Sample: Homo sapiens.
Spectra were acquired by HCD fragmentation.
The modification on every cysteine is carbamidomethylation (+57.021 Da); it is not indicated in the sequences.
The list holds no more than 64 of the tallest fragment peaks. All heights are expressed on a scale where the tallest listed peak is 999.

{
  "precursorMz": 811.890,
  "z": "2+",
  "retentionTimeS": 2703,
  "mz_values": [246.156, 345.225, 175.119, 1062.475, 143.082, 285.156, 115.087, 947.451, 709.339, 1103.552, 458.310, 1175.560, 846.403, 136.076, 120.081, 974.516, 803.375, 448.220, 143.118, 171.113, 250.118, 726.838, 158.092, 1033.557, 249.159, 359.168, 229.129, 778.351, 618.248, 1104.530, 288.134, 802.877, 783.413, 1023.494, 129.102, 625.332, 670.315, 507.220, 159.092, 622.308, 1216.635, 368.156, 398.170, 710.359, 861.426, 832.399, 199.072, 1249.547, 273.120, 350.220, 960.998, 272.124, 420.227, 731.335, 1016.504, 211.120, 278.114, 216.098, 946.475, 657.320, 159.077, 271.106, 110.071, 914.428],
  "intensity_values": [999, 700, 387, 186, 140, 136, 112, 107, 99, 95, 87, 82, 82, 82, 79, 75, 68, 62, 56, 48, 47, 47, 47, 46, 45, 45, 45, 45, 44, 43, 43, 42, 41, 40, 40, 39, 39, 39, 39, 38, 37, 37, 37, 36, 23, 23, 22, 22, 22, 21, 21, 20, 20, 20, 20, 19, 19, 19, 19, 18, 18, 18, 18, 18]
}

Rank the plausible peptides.
GINYLDTHSNFWR
How sure: secure, 99%

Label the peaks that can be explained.
175.119 = y_1, 622.308 = y_4, 709.339 = y_5, 846.403 = y_6, 947.451 = y_7, 1062.475 = y_8, 1175.560 = y_9, 726.838 = y_11^2, 171.113 = b_2, 285.156 = b_3, 448.220 = b_4, 158.092 = y_1-17, 143.118 = a_2, 420.227 = a_4, 802.877 = p-18^2, 803.375 = p-17^2, 110.071 = H immonium, 120.081 = F immonium, 136.076 = Y immonium, 159.092 = W immonium

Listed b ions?
b2, b3 and b4.